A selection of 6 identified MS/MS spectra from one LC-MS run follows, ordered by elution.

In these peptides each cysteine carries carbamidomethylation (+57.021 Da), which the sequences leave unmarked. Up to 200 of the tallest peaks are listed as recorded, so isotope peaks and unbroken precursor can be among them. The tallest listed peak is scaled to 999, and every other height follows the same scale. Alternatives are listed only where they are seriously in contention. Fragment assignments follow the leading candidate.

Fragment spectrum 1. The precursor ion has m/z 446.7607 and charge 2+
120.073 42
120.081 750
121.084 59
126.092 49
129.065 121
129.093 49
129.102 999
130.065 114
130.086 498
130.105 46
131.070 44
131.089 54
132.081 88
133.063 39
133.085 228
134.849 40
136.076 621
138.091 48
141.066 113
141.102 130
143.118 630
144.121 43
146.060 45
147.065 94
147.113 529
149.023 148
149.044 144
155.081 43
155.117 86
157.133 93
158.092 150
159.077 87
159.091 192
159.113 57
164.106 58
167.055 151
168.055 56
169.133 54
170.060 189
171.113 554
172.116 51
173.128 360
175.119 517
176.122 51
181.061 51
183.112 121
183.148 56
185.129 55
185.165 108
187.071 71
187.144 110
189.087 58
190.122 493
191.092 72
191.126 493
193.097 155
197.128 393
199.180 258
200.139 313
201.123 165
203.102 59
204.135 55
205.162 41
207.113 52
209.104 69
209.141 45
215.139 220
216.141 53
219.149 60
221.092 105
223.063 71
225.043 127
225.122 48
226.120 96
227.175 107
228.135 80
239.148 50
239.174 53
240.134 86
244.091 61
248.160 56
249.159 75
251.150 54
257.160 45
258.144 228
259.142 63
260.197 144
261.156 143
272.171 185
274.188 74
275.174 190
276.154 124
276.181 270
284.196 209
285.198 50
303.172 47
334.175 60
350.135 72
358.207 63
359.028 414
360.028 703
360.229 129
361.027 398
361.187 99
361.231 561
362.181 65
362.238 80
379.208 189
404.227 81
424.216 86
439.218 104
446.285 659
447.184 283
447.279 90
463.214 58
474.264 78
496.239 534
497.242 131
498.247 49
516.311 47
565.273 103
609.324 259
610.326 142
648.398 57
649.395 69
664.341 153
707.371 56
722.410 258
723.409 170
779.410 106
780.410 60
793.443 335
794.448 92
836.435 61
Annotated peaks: 129.102: y1-H2O, 130.086: y1-NH3, 130.105: y1-H2O isotope, 131.089: y1-NH3 isotope, 136.076: immonium Y, 143.118: a2, 144.121: a2 isotope, 147.113: y1, 171.113: b2, 172.116: b2 isotope, 258.144: y2-H2O, 276.154: y2, 284.196: b3, 285.198: b3 isotope, 334.175: int IGY, 350.135: int GYE, 439.218: y3, 496.239: y4, 497.242: y4 isotope, 498.247: y4 2nd isotope, 609.324: y5, 610.326: y5 isotope, 722.410: y6, 723.409: y6 isotope, 793.443: y7, 794.448: y7 isotope
Ranking:
#1 VALIGYEK | secure

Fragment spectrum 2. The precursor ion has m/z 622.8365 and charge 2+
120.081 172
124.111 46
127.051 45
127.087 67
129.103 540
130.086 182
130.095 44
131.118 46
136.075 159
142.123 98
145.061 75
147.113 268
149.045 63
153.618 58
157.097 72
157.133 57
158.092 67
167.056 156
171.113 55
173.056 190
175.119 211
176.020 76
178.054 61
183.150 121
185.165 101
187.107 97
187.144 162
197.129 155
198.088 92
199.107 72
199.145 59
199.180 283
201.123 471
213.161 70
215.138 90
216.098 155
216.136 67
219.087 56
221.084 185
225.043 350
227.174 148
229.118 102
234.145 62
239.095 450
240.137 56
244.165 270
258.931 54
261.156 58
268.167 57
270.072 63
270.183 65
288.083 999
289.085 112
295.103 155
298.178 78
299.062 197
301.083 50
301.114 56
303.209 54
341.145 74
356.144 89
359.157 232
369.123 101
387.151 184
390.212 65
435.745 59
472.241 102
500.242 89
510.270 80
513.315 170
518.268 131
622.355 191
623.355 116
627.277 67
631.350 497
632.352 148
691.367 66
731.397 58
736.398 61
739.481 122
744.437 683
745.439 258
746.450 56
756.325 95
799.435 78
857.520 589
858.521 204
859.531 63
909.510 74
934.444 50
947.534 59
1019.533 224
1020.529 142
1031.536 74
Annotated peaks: 145.061: a2, 158.092: y1-NH3, 173.056: b2, 175.119: y1, 270.072: b3-H2O, 288.083: b3, 289.085: b3 isotope, 359.157: a4, 387.151: b4, 390.212: y3, 518.268: y4, 631.350: y5, 632.352: y5 isotope, 744.437: y6, 745.439: y6 isotope, 857.520: y7, 858.521: y7 isotope, 859.531: y7 2nd isotope
Ranking:
#1 DGDVILLQNTR at M+1 | secure

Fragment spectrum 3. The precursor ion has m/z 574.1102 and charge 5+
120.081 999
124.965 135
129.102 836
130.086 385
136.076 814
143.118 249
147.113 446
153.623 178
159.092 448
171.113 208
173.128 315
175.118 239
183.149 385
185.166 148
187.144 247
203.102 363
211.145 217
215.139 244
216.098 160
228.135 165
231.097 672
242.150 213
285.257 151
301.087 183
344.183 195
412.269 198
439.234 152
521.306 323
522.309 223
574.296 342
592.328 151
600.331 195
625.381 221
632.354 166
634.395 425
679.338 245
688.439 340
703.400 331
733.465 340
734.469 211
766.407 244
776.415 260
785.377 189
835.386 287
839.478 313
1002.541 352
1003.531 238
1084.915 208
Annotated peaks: 129.102: y1-H2O, 130.086: y1-NH3, 136.076: immonium Y, 147.113: y1, 203.102: a2, 231.097: b2, 344.183: b3, 412.269: y3, 625.381: y5, 839.478: y7, 1002.541: y8
Ranking:
#1 TEIPIPM(ox)DKPQVGSILQYDVNVHKK at M+1 | probable

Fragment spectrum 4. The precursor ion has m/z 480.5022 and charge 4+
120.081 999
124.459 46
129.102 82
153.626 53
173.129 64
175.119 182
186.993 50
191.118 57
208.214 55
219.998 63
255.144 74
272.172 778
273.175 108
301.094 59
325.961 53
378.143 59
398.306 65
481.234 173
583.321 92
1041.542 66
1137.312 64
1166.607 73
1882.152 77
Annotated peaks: 120.081: immonium F, 175.119: y1, 255.144: y2-NH3, 272.172: y2, 273.175: y2 isotope, 583.321: y5, 1041.542: b9
Ranking:
#1 LKHETVDFAFFPVDPR at M+1 | probable

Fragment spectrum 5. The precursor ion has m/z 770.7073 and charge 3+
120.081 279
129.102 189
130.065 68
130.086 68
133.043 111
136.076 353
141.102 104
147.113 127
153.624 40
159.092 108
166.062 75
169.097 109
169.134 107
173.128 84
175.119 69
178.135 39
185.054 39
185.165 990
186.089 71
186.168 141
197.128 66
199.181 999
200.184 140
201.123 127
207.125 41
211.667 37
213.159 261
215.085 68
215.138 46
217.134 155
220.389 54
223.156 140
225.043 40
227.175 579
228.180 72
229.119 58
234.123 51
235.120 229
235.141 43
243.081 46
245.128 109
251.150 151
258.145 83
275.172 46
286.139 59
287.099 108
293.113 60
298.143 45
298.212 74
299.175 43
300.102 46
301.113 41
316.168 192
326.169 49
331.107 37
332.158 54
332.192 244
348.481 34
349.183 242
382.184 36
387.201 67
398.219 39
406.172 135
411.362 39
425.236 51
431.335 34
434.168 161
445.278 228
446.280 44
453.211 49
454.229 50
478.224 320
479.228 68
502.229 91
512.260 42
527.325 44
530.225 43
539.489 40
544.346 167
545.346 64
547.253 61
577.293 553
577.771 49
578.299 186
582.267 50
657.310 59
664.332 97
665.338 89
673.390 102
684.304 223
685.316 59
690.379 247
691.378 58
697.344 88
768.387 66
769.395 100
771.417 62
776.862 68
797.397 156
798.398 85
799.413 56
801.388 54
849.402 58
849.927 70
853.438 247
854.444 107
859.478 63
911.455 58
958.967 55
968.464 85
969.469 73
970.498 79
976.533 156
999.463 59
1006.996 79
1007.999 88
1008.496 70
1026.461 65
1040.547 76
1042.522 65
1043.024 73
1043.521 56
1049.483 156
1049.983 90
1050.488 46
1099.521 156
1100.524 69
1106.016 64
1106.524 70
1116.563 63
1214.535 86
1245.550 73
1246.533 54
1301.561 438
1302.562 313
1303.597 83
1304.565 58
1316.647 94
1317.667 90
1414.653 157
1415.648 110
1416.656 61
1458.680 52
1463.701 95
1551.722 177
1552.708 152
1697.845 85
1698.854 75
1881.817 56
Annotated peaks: 120.081: immonium F, 136.076: immonium Y, 175.119: y1, 185.165: a2, 186.168: a2 isotope, 213.159: b2, 245.128: y2-NH3, 286.139: int LGD, 287.099: int GDN, 332.158: y3-NH3, 349.183: y3, 398.219: int FIH, 434.168: int GDNF, 453.211: int HISD, 478.224: y4, 479.228: y4 isotope, 512.260: int NFIH, 577.293: y5, 578.299: y5 isotope, 690.379: y6, 691.378: y6 isotope, 853.438: y7, 854.444: y7 isotope, 968.464: y8, 969.469: y8 isotope, 1049.483: y18^2+, 1049.983: y18^2+ isotope, 1050.488: y18^2+ 2nd isotope, 1099.521: y9, 1100.524: y9 isotope, 1106.016: y19^2+, 1106.524: y19^2+ isotope, 1214.535: y10, 1301.561: y11, 1302.562: y11 isotope, 1414.653: y12, 1415.648: y12 isotope, 1416.656: y12 2nd isotope, 1551.722: y13
Ranking:
#1 VLGDNFIHISDMDYIVESSR | secure

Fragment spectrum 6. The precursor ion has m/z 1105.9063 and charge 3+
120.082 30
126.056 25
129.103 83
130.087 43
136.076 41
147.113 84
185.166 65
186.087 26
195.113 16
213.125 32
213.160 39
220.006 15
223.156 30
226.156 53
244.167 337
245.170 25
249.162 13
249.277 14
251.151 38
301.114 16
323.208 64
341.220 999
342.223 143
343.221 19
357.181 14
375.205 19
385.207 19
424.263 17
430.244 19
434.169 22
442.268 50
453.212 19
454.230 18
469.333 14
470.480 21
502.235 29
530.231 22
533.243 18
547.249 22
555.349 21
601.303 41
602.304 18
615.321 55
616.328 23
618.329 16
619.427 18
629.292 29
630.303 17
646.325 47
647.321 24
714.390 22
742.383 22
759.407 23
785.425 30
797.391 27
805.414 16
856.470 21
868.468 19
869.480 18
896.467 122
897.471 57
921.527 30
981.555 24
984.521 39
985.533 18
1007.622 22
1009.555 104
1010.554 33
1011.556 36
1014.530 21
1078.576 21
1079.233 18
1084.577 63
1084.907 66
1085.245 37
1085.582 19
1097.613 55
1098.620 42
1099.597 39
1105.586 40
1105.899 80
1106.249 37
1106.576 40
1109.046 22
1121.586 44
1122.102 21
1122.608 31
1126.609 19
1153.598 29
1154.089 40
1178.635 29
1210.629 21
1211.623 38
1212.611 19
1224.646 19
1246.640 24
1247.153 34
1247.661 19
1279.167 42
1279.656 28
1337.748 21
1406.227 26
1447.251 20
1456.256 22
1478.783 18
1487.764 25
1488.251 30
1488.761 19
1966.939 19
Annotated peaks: 120.082: immonium F, 129.103: y1-H2O, 130.087: y1-NH3, 136.076: immonium Y, 147.113: y1, 185.166: a2, 195.113: int PP, 213.125: y4-NH3^2+, 213.160: b2, 223.156: int IH-CO, 226.156: y2-H2O, 244.167: y2, 245.170: y2 isotope, 251.151: int IH, 323.208: y3-H2O, 341.220: y3, 342.223: y3 isotope, 375.205: int NFI, 385.207: b4, 424.263: y4-H2O, 434.169: int GDNF, 442.268: y4, 453.212: int HISD, 555.349: y5, 618.329: a6, 629.292: b6-NH3, 646.325: b6, 742.383: b7-NH3, 759.407: b7, 868.468: a8, 896.467: b8, 897.471: b8 isotope, 921.527: y16^2+, 981.555: a9, 1007.622: y9, 1009.555: b9, 1010.554: b9 isotope, 1011.556: b9 2nd isotope, 1078.576: b10-H2O, 1121.586: y20-CH4SO^2+, 1153.598: y20^2+, 1211.623: b11, 1487.764: b26^2+
Ranking:
#1 VLGDNFIHISDM(ox)DYIVESSRPILELTPPK at M+1 | secure

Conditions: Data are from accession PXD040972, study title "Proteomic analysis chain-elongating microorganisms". A chain-elongating enrichment culture dominated by Clostridium kluyveri was grown in batch bioreactors with ethanol as the only substrate (or with added acetate or butyrate) to test whether the catabolic stoichiometry shifts, for example to direct ethanol-to-hexanoate conversion. Whole-cell shotgun proteomics compared biomass from the inoculum with samples taken at the start of later metabolic phases of the ethanol-only batch, each injected in technical replicate. Sample details: organism: Clostridium kluyveri-dominated enrichment culture; material: cell pellet; medium: mineral medium. The digestion used trypsin. Instrument and fragmentation method: Q Exactive, HCD.